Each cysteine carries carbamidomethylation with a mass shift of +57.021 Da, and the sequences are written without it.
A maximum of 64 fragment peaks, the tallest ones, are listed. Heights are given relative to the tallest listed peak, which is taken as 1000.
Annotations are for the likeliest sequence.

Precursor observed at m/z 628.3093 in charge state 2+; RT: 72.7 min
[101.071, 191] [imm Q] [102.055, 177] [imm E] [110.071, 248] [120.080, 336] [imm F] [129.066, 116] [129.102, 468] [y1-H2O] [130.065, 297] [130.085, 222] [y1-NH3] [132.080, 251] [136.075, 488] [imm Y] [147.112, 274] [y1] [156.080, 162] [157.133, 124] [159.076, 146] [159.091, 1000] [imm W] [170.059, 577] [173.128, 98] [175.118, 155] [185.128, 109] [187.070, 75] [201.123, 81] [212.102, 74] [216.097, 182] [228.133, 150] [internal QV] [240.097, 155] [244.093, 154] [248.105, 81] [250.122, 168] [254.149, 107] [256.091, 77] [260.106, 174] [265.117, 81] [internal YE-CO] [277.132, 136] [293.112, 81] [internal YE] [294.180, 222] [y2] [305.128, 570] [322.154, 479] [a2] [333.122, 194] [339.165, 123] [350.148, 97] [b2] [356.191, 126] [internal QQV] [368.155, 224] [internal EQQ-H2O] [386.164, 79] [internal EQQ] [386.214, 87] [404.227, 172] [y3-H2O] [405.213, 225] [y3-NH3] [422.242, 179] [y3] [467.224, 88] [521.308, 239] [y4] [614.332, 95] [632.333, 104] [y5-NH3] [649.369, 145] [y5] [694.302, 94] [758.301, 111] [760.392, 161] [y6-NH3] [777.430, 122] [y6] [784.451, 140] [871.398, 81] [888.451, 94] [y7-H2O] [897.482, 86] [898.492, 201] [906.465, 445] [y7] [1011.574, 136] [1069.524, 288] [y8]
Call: WYEQQVQFK
Estimated confidence: 0.99
Close rivals: n/a
Modified residues: none | Elemental formula: C60H82N14O16 | Mass error: +0.6 ppm | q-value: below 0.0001 | Protein: Glutamyl-tRNA(Gln) amidotransferase subunit A, mitochondrial (MEDL_17256, A0A8S3R6D2) | Location: 503-511 | Observed mass: 1254.604 Da

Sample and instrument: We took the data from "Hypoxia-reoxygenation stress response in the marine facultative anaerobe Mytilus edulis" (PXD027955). Origin (species): Mytilus edulis. Protease used: trypsin. What were the spectra measured on? Q Exactive.